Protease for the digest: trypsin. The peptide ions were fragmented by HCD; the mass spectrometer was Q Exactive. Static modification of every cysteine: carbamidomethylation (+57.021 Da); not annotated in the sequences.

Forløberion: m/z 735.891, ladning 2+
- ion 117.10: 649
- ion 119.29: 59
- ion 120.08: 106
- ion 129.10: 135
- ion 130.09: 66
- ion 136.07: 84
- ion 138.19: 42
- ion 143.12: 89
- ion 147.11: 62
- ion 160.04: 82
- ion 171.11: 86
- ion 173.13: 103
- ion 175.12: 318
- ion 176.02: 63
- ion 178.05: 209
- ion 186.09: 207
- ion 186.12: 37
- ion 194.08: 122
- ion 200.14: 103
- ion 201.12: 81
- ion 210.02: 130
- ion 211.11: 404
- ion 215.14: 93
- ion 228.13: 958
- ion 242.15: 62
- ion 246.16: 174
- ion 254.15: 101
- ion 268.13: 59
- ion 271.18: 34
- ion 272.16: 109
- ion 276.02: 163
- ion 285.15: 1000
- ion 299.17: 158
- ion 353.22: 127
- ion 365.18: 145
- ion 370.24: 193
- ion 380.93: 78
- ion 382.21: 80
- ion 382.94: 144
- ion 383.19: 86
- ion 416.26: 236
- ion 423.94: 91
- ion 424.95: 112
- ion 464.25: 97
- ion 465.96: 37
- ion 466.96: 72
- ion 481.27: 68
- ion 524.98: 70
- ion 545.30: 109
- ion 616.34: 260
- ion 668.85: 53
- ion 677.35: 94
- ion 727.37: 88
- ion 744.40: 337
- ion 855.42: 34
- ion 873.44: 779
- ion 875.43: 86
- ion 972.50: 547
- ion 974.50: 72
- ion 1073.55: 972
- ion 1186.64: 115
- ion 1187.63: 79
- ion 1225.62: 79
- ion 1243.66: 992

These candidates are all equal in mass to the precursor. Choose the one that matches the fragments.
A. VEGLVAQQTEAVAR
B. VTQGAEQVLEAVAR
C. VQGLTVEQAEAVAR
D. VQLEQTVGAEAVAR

The answer is C.

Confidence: high
Ions assigned:
mz,ion
143.12,GL-CO internal
171.11,GL internal
173.13,TV-CO internal
175.12,y1
186.09,QG internal
200.14,a2
201.12,TV internal
211.11,b2-NH3
215.14,LT internal
228.13,b2
242.15,AVA internal
246.16,y2
254.15,GLT-H2O internal
268.13,b3-NH3
272.16,GLT internal
285.15,b3
299.17,QGL internal
416.26,y4
481.27,b5-H2O
545.30,y5
616.34,y6
727.37,precursor-NH3++
744.40,y7
855.42,y8-H2O
873.44,y8
972.50,y9
1073.55,y10
1186.64,y11
1225.62,b12
1243.66,y12